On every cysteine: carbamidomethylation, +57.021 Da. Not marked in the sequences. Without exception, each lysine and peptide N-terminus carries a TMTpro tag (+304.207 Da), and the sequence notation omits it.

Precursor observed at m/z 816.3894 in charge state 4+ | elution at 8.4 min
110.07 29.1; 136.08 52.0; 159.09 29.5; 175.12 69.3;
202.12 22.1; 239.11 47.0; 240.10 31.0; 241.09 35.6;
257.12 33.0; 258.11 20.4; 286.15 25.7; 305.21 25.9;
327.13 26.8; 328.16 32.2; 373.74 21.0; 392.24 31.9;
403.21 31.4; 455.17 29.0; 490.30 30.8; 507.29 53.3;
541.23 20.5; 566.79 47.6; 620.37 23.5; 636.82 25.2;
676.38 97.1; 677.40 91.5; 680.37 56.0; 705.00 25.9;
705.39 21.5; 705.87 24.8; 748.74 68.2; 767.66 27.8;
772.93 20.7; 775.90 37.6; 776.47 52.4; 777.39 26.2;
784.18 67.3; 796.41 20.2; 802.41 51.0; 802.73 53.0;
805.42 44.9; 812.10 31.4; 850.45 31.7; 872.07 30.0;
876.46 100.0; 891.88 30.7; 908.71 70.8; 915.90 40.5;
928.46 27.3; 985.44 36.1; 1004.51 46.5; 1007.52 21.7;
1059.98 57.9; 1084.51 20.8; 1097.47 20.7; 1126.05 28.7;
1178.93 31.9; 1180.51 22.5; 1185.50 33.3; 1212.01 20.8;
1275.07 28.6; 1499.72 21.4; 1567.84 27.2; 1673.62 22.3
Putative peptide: AMLGVQEEDGSWSAVTLSNDHNAQNER
Confidence in the match: toss-up
Neutral mass: 3261.528 Da
Interpreted peaks: 175.12 -> y1, 1097.47 -> y9, 507.29 -> b2, 620.37 -> b3, 677.40 -> b4, 776.47 -> b5, 286.15 -> y2-H2O, 110.07 -> immonium H, 159.09 -> immonium W, 305.21 -> cleaved tag

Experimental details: The sample was taken from Homo sapiens. Sample details: run type: fraction series; material: spinal cord tissue; extract: high-pH reversed-phase peptide fraction; fraction: 60. Proteolysis: trypsin. The instrument was Orbitrap Astral, and the fragmentation method was HCD.